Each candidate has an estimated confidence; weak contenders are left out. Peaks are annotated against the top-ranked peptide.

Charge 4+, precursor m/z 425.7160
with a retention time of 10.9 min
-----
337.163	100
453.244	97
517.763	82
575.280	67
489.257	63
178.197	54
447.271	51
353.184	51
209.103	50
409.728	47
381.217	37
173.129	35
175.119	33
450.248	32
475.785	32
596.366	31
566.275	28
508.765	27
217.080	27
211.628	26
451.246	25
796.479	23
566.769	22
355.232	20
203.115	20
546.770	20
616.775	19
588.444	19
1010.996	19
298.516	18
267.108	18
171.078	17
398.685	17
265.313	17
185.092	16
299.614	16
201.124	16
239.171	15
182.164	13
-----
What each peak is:
ion	m/z
y1	175.119
y5^2	353.184
y6^2	409.728
y7^2	453.244
y8^2	517.763
y9^2	575.280
b2	209.103
b3	337.163
b4	450.248
y8-H2O^2	508.765
y9-H2O^2	566.275
y9-NH3^2	566.769
SL-CO internal	173.129
SL internal	201.124
TD internal	217.080
Candidates:
- AHQITDESLE(cam)STRR, probability 70%
- anything else, probability 30%
Measured neutral mass: 1698.835 Da

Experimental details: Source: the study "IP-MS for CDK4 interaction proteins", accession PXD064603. Taxon: Homo sapiens. Sample details: strain: HEK-293T; material: cells; genotype: Flag empty vector; treatment: anti-Flag immunoprecipitation; time: 48 h after transfection; extract: Flag M2-agarose pull-down, SDS-PAGE. Enzymatic digestion was performed using trypsin. Spectra were acquired by HCD fragmentation; the instrument was Orbitrap Fusion Lumos.